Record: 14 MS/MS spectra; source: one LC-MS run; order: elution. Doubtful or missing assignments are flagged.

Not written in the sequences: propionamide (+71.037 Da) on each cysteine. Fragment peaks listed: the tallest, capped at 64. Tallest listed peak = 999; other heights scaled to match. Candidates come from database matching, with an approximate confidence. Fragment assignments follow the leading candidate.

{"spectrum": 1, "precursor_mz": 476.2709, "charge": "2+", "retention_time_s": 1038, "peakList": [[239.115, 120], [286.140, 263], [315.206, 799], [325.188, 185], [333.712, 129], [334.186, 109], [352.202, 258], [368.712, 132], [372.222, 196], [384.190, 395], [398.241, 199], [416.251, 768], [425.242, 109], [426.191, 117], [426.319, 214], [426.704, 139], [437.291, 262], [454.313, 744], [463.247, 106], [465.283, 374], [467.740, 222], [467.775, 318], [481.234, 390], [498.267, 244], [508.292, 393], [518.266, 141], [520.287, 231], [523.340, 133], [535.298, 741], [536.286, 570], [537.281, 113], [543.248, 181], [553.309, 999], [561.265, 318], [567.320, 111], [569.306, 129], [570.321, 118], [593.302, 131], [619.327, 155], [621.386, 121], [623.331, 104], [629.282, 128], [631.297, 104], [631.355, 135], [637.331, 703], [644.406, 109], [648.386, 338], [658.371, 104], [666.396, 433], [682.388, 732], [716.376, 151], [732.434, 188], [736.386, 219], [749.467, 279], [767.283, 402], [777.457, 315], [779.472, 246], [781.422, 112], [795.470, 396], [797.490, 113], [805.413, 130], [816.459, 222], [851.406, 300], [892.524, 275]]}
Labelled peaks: none
Call: no peptide assigned

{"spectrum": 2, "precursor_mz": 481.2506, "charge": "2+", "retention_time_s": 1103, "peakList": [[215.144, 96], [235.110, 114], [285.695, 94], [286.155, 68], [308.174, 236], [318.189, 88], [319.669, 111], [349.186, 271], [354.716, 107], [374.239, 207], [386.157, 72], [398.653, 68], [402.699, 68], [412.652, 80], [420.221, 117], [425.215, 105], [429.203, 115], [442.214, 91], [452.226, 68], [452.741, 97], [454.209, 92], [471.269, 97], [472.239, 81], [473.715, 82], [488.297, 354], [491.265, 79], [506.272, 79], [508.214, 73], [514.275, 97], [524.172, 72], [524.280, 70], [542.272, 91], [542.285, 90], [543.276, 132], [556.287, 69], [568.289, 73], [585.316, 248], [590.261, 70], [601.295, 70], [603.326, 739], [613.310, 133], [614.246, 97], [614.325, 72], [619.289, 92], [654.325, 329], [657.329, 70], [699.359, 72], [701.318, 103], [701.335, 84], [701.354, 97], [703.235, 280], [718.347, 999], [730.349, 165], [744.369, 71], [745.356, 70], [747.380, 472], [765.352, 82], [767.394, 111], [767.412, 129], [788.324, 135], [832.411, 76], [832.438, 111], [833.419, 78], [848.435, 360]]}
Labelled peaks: none
Call: no peptide assigned

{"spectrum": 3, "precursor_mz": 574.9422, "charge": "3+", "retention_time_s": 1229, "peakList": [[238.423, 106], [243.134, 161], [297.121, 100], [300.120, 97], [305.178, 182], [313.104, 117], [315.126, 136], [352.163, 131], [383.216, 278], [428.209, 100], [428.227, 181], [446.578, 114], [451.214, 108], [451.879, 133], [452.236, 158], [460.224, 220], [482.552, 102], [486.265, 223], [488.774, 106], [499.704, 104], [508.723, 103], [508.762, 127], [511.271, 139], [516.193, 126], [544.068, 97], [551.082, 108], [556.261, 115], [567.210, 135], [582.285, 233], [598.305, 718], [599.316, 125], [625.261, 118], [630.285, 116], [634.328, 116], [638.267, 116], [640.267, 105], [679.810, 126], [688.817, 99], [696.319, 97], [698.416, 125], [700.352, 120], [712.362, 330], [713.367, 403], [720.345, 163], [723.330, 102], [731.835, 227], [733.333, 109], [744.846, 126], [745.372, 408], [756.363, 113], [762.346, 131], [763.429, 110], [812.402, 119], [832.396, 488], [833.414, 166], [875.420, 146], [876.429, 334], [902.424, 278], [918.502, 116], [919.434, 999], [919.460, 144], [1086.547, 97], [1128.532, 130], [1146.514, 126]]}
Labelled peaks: none
Call: no confident match

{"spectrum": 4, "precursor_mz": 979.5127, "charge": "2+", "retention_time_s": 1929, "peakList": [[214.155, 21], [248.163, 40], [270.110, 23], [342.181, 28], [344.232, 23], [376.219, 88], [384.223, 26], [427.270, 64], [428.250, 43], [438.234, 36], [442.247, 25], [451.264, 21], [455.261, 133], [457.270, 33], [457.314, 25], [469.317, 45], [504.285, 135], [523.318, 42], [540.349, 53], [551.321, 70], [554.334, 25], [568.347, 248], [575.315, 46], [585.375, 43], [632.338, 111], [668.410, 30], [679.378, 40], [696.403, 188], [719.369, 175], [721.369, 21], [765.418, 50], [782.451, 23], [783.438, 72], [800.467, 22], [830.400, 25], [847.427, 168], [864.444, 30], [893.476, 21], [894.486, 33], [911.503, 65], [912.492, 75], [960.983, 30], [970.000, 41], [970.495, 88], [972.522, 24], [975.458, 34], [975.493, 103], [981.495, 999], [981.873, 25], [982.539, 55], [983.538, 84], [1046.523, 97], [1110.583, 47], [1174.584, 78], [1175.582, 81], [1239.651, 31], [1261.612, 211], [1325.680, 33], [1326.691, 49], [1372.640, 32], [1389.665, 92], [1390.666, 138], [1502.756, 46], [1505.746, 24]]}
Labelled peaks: none
Call: unassigned
Several fragments fit a peptide of similar m/z: AAAQLLQSQAQQSGAQQTK/2 at m/z 979.01, with 376.219: y3, 455.261: b5, 568.347: b6, 575.315: y5, 632.338: y6, 696.403: b7, 719.369: y7, 783.438: b8, 847.427: y8, 1046.523: y10, 1110.583: b11, 1174.584: y11, 1261.612: y12, 1325.680: b13, 1389.665: y13, 1502.756: y14

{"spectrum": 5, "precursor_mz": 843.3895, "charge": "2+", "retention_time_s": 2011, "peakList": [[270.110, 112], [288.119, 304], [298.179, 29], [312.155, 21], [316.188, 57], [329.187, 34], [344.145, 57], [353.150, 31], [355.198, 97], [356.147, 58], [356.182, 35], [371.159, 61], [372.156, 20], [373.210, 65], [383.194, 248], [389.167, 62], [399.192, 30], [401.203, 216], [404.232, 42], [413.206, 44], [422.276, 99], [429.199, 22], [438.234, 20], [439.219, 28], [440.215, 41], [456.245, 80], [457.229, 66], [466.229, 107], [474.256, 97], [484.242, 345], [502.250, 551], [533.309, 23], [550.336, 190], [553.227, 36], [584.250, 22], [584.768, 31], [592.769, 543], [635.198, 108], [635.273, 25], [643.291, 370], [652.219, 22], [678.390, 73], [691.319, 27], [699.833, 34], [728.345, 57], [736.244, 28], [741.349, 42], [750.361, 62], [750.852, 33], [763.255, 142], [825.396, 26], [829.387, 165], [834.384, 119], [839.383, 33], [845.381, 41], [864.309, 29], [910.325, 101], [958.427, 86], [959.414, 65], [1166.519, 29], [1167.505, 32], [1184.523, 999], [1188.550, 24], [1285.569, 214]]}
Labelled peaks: none
Call: no reliable match

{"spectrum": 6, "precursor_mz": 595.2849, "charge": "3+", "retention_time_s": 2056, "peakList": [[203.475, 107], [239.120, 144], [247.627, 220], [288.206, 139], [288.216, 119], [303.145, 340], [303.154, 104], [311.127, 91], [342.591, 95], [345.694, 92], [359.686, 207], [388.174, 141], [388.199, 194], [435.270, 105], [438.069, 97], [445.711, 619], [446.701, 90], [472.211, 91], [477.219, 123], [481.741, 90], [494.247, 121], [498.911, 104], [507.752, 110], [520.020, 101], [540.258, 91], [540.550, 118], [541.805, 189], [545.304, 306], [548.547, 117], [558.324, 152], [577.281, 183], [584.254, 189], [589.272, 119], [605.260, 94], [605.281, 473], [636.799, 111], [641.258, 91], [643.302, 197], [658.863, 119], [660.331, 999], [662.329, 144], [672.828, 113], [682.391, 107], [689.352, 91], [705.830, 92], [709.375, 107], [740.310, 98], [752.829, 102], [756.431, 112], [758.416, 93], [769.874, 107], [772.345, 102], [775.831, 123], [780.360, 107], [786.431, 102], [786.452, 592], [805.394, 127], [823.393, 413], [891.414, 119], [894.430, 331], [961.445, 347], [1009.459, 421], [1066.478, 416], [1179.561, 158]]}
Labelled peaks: none
Call: unknown

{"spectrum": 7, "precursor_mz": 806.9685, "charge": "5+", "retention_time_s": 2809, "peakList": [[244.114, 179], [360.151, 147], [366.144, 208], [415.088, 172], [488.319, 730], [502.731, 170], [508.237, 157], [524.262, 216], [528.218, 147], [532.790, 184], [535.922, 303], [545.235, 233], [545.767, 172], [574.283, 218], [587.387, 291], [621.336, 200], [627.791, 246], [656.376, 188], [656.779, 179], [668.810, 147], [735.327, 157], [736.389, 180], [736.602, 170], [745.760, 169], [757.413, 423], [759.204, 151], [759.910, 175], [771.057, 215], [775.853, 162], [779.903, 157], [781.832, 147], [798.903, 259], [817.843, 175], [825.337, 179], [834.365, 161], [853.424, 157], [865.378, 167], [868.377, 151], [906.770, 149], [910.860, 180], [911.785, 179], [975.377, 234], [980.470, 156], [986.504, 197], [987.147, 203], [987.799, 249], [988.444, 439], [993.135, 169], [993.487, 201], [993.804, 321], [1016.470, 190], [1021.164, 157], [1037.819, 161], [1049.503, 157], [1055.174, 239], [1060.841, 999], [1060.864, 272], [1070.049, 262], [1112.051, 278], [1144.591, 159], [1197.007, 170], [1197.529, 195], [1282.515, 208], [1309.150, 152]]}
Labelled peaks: none
Call: no peptide assigned

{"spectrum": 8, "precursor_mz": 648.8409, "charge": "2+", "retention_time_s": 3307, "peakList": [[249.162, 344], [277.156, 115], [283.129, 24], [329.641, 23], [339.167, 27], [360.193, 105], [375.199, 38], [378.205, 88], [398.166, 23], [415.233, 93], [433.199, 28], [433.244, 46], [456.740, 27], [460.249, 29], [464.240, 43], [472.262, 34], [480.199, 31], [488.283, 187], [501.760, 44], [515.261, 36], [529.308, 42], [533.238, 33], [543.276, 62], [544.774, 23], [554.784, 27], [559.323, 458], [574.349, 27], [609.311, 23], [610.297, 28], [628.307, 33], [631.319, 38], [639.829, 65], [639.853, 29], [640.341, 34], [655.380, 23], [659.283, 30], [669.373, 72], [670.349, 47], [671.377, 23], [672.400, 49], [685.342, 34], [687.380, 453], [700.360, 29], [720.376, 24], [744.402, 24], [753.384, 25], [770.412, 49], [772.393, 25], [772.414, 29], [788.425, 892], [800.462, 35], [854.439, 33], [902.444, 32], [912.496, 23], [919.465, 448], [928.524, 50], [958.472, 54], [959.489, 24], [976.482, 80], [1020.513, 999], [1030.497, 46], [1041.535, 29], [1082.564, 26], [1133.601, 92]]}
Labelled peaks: none
Call: unknown

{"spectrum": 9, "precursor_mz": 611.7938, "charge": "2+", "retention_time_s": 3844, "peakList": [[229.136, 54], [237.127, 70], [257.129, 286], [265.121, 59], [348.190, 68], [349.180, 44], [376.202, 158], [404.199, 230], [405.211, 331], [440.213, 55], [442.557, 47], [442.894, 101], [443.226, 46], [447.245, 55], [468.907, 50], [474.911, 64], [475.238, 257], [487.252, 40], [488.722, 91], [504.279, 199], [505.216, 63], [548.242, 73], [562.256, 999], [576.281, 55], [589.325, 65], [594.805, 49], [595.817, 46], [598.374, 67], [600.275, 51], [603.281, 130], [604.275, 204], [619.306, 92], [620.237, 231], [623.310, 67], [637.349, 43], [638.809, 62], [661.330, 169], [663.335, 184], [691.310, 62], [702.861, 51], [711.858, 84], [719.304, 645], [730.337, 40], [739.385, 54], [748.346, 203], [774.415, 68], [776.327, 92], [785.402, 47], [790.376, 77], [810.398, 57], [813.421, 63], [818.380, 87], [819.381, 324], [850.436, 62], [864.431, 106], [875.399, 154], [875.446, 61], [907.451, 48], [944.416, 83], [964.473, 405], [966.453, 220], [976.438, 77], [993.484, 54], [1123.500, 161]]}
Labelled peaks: none
Call: unassigned

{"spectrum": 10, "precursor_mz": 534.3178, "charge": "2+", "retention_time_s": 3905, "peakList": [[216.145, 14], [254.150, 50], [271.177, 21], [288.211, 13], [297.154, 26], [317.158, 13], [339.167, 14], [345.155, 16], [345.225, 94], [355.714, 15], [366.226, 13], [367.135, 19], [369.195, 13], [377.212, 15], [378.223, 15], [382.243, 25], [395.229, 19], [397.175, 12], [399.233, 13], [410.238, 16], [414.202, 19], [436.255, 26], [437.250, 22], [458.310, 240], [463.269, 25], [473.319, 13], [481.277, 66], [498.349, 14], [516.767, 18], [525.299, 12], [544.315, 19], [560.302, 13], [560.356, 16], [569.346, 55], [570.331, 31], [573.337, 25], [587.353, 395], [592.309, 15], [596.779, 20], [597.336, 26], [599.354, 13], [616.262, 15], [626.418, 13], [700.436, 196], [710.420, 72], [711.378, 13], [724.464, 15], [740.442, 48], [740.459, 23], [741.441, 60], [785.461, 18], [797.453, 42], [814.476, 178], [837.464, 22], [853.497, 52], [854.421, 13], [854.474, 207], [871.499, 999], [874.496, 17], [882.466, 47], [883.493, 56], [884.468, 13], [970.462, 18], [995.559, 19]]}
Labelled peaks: none
Call: no reliable match

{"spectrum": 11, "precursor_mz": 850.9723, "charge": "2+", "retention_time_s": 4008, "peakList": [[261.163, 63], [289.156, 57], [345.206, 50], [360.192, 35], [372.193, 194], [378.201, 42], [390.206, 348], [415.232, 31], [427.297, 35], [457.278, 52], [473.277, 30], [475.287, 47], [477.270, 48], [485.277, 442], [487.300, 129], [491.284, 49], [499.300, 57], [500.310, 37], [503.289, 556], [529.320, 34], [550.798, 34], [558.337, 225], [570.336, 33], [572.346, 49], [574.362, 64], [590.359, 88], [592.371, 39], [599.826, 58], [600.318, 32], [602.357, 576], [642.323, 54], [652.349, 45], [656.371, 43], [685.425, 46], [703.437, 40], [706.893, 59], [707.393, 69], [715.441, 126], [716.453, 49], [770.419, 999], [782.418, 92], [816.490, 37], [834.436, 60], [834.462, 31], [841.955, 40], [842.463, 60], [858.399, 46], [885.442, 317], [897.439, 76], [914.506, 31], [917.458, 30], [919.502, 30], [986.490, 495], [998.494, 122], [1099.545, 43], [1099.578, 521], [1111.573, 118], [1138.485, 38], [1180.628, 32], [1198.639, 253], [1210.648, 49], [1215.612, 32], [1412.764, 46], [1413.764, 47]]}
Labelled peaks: none
Call: no reliable match

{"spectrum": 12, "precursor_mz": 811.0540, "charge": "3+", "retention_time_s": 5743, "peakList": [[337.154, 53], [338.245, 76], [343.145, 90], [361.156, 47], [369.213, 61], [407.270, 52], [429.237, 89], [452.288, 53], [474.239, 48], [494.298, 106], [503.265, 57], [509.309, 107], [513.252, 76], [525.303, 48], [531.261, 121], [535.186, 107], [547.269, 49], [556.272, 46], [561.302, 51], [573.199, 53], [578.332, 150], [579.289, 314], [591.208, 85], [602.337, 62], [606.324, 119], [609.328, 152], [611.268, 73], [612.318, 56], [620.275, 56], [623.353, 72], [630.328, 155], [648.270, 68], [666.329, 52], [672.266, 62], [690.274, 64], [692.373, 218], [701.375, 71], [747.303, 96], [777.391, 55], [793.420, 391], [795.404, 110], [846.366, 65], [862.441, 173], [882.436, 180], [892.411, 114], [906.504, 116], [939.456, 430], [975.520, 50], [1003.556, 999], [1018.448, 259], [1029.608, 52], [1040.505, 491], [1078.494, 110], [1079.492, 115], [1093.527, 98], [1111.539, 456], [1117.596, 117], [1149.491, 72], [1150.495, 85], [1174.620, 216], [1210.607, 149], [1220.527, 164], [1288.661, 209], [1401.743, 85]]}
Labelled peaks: none
Call: unidentified
Several fragments fit a peptide of similar m/z: VSCLGVTDDGMAVATGSWDSFLK/3 at m/z 810.72, with 361.156: b3, 474.239: b4, 494.298: y4, 531.261: b5, 609.328: y5, 630.328: b6, 795.404: y6, 882.436: y7, 939.456: y8, 1018.448: b10, 1040.505: y9, 1111.539: y10, 1149.491: b11, 1210.607: y11, 1220.527: b12

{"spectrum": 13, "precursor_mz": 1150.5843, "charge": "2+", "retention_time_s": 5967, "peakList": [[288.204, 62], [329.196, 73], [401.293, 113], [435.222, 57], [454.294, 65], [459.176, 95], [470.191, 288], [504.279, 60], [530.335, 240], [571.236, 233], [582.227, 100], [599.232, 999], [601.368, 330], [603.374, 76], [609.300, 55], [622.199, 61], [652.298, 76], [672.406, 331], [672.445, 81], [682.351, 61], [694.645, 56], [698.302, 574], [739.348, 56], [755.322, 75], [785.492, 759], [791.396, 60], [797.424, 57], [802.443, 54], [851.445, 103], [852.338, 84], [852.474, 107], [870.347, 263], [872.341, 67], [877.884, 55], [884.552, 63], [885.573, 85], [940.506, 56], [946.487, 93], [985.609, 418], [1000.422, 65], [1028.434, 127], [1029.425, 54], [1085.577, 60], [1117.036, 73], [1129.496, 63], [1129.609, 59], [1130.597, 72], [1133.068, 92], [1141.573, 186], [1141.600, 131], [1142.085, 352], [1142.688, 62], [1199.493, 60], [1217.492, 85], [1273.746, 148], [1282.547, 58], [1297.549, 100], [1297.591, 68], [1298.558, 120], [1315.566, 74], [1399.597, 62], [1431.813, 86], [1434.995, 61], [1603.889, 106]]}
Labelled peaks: none
Call: unknown

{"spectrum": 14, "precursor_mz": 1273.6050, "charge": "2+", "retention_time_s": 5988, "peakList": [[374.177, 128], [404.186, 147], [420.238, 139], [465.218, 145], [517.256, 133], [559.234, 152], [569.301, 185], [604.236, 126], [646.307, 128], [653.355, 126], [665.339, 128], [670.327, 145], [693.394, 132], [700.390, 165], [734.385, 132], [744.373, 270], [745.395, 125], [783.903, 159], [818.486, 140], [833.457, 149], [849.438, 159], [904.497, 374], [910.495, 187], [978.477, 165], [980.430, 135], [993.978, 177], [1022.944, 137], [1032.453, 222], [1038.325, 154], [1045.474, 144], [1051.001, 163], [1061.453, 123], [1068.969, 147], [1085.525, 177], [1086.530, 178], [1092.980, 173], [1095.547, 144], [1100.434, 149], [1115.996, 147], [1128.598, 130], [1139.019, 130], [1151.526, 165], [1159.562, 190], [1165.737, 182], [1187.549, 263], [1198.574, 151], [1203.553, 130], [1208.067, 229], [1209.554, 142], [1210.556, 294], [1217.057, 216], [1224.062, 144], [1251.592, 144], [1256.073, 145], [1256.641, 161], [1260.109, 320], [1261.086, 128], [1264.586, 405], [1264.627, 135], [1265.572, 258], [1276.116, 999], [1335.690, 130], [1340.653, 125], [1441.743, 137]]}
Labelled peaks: none
Call: unknown

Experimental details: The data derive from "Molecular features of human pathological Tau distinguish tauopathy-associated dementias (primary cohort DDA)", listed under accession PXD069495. Species of origin: Homo sapiens. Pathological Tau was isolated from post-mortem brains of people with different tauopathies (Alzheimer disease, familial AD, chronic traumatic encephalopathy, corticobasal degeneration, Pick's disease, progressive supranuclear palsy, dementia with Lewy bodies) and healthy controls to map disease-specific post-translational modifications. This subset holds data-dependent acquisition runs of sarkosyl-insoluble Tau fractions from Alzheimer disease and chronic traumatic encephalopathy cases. Sample conditions: material: cerebral cortex; clinical group: Alzheimer disease; extract: sarkosyl-insoluble fraction. Digestion of the proteins employed trypsin. The experiment used timsTOF Pro as its mass spectrometer.